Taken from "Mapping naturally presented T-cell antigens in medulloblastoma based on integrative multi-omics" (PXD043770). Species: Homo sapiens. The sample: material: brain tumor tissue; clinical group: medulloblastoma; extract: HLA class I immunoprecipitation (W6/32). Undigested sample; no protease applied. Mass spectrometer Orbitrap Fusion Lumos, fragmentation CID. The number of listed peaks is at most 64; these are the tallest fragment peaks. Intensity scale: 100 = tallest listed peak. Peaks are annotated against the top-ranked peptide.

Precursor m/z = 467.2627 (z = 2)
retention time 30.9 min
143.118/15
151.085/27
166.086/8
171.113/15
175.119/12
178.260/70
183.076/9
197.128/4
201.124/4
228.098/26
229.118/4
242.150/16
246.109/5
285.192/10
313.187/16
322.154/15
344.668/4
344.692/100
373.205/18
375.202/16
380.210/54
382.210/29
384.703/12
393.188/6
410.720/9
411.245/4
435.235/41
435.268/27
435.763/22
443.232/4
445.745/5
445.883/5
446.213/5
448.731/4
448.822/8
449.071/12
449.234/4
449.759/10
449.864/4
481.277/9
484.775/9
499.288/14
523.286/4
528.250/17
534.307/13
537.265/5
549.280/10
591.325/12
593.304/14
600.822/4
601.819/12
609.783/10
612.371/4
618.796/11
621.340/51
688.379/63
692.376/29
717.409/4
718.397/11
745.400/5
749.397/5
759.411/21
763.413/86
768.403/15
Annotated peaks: 175.119 y1, 322.154 y2, 435.235 y3, 534.307 y4, 621.340 y5, 692.376 y6, 763.413 y7, 382.210 y7++, 171.113 b2, 242.150 b3, 313.187 b4, 499.288 b6, 612.371 b7, 759.411 b8, 745.400 y7-H2O, 373.205 y7-H2O++, 481.277 b6-H2O, 143.118 a2, 285.192 a4
Call: AVAASVIM[Oxidation]R
Estimated confidence: 99%
PTMs: oxidation on M8
Formula: C39H72N12O12S
Monoisotopic mass: 932.5113 Da
Precursor mass error: -0.5 ppm
Matched intensity: 38%
Bond coverage: 7 of 8
Order taken from the database: A1-V2
Looks chimeric with: SSAPPRTAF [z=2] - 166.086 y1, 246.109 b3, 591.325 y5, 688.379 y6, 768.403 b8